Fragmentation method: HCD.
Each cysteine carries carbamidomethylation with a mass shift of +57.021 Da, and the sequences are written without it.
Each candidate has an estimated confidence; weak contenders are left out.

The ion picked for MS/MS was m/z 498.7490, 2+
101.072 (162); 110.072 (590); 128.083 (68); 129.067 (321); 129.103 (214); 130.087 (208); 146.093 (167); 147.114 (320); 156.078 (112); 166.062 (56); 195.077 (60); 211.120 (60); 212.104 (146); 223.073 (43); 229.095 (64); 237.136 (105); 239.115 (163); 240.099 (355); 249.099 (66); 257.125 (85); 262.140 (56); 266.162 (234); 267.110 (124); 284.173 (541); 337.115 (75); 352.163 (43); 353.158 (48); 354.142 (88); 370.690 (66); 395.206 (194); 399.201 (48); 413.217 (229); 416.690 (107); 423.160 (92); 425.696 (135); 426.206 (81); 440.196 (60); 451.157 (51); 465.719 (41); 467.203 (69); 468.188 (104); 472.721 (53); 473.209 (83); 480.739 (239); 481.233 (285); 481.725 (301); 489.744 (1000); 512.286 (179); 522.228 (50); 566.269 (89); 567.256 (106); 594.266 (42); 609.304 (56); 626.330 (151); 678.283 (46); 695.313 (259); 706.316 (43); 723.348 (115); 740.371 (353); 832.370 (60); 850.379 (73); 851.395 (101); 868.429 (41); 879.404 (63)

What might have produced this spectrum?
QQNNVEHK (prob. 99%)

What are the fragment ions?
147.114: y1; 284.173: y2; 413.217: y3; 512.286: y4; 626.330: y5; 740.371: y6; 370.690: y6++; 868.429: y7; 257.125: b2; 850.379: b7; 425.696: b7++; 129.103: y1-H2O; 130.087: y1-NH3; 266.162: y2-H2O; 395.206: y3-H2O; 609.304: y5-NH3; 723.348: y6-NH3; 426.206: y7-NH3++; 239.115: b2-H2O; 240.099: b2-NH3; 353.158: b3-H2O; 354.142: b3-NH3; 467.203: b4-H2O; 468.188: b4-NH3; 566.269: b5-H2O; 567.256: b5-NH3; 695.313: b6-H2O; 832.370: b7-H2O; 416.690: b7-H2O++; 101.072: a1; 489.744: precursor-H2O++; 229.095: internal NN; 249.099: internal EH-H2O; 267.110: internal EH; 110.072: imm. H

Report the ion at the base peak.
The peak at m/z 489.744 is the ion precursor-H2O++, which here means the whole peptide after loss of water.

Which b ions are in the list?
b2 and b7.

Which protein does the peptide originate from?
Small ribosomal subunit protein eS7 (RPS7, P62081), residues 162 to 169.